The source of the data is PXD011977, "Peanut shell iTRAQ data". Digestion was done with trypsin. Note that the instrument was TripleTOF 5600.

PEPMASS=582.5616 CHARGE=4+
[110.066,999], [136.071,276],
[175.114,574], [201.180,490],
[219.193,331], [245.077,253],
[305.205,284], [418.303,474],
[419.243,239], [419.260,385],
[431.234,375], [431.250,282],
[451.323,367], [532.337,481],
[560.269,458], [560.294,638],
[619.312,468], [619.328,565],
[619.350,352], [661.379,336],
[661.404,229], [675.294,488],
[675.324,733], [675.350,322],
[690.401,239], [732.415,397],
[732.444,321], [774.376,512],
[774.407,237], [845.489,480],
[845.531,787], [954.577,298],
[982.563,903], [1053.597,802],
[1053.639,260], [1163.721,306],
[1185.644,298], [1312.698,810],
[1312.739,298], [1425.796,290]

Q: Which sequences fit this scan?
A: [+304.2054]-LQDALHAMQIQVDEANAR [99%]

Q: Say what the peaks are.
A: 431.234 (y4), 560.269 (y5), 675.294 (y6), 774.376 (y7), 418.303 (b1), 661.379 (b3), 732.415 (b4), 845.489 (b5), 982.563 (b6), 1053.597 (b7), 1312.698 (b9), 1425.796 (b10)

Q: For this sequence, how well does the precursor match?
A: With a calculated m/z of 582.5574, the error comes to +7.2 ppm.